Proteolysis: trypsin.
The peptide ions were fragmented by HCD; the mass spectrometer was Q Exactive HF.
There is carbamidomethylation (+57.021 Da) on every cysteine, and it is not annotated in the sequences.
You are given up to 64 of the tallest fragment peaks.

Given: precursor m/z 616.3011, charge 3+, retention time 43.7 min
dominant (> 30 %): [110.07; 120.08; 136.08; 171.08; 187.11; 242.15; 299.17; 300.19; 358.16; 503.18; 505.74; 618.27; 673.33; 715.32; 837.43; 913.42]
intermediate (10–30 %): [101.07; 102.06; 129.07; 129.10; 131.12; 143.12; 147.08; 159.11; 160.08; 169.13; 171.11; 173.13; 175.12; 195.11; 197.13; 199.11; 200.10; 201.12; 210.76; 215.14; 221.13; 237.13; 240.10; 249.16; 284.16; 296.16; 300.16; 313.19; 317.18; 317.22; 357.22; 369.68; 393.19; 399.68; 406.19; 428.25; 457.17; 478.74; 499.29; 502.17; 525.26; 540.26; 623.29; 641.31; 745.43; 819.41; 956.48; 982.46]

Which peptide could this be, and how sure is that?
PGTHFTPVPPTPPDACR - 99%

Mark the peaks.
110.07 = H immonium, 120.08 = F immonium, 175.12 = y1, 296.16 = internal PPT, 358.16 = y6^2, 369.68 = b7^2, 393.19 = b4, 399.68 = y7-18^2, 406.19 = y3, 505.74 = y9^2, 540.26 = b5, 618.27 = y5, 623.29 = b6-18, 641.31 = b6, 715.32 = y6, 819.41 = b8-18, 837.43 = b8, 913.42 = y8

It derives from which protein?
Agrin (AGRN, O00468), residues 157 to 173.

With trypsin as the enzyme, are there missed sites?
No.

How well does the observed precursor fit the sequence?
The expected m/z is 616.3017, making the error -0.9 ppm.

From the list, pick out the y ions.
y1, y3, y5, y6, y8 and y9.